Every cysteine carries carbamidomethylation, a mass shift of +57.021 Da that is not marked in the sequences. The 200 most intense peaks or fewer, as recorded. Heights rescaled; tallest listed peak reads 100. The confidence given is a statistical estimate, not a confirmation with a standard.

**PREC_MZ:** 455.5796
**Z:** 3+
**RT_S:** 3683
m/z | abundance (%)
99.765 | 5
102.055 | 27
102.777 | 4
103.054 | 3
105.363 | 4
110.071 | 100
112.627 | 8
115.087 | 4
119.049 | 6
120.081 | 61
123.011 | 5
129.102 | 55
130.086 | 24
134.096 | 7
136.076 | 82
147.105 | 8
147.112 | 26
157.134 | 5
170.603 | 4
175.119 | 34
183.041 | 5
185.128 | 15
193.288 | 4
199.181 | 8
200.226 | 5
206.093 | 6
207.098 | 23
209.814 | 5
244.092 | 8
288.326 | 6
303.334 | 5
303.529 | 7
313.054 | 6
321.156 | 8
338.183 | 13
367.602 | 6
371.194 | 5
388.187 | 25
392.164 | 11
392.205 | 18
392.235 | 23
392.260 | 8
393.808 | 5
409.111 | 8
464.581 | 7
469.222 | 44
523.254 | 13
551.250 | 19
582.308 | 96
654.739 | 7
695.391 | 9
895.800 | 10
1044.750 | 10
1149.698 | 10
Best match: IALDQEILMYR, probability 99%
Theoretical neutral mass: 1363.7170 Da; Mass error: -0.0 ppm; Bonds covered: 6 of 10; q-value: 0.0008; Protein: LTD domain-containing protein (A0A5K4FFR4); Position in protein: 386-396; Protein's organism: Schistosoma mansoni; Order not fixed by the main ion series: I1-A2, L3-E6
Peak labels:
y1 175.119
y2 338.183
y3 469.222
y4 582.308
y5 695.391
b2 185.128
y2-NH3 321.156
a2 157.134
int. QEI 371.194
immonium E 102.055
immonium Y 136.076

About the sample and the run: The origin of the sample is Schistosoma mansoni. The sample: material: esophageal fragment; time: adult, 45 days after mouse infection. Proteins were proteolysed with trypsin.